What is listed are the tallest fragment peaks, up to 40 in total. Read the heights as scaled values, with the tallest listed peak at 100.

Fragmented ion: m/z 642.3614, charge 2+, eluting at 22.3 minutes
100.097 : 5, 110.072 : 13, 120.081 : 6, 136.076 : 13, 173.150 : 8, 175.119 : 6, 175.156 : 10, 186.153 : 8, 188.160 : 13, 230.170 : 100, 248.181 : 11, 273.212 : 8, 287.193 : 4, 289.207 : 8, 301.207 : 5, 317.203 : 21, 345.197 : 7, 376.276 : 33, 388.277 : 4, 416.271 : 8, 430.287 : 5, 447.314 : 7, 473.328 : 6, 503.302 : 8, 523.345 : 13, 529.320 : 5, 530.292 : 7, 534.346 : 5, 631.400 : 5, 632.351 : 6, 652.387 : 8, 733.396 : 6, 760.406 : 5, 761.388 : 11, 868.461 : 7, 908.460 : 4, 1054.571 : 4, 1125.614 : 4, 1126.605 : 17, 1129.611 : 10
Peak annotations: 120.081: immonium F, 230.170: whole tag, 289.207: a1, 317.203: b1, 376.276: y1, 388.277: a2, 416.271: b2, 503.302: b3, 523.345: y2, 632.351: b4, 652.387: y3, 733.396: a5, 761.388: b5, 868.461: y5, 908.460: b6
Hits:
1. [+229.1629]-SVSEEFK[+229.1629]	99%
Modifications: a TMT 6/10/11-plex tag on the N-terminus and a TMT 6/10/11-plex tag on K7
Elemental formula: C52[13C]8H96N10[15N]2O18
Monoisotopic mass: 1282.7175 Da
Matched intensity: 56%
Source protein: Far upstream element-binding protein 1 isoform X1 (fubp1, A0AB32TXQ2)
Location: 89-95
Taxon: Danio rerio
Stretches of unproven order: none

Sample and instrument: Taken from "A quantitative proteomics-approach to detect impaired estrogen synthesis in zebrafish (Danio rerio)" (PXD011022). The sample is from Danio rerio. Zebrafish were exposed for 21 days to the aromatase inhibitor fadrozole at 0, 0.1, 1 and 10 µg/L in a fish short-term reproduction assay to link aromatase inhibition with reproductive effects. Liver and gonad proteomes of each sex were quantified by TMT-6plex, with the dose groups and replicates pooled into one multiplexed run per tissue. The sample: material: testis; time: 21 days exposure. Proteins were subjected to digestion with trypsin. For these measurements the instrument was Q Exactive.